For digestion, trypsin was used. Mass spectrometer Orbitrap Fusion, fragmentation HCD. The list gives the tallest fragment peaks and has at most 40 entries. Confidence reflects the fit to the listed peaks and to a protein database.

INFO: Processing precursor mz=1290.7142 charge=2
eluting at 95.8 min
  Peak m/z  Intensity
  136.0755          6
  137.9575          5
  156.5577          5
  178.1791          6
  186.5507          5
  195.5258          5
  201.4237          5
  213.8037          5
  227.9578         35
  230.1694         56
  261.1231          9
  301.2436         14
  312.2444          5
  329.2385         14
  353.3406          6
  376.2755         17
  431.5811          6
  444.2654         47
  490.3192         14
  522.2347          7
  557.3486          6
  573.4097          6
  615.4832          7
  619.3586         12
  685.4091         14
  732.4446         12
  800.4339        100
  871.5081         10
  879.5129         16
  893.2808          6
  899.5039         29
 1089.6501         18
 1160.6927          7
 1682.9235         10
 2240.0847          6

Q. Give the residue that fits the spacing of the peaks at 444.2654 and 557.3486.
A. Gap: 113.0832 | Match: leucine or isoleucine (L/I) | Residue mass: 113.0841

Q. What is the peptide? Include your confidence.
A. [TMT6plex]-VDIQDVPYFNAPIFLENK[TMT6plex], probability 99%

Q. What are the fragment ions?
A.
136.0755: immonium Y
230.1694: cleaved tag
261.1231: internal-PY
301.2436: a1
329.2385: b1
376.2755: y1
444.2654: b2
490.3192: y2
522.2347: internal-PYFN
557.3486: b3
619.3586: y3
685.4091: b4
732.4446: y4
800.4339: b5
871.5081: a6
879.5129: y5
899.5039: b6
1089.6501: y7
1160.6927: y8

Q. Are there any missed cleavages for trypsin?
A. Zero.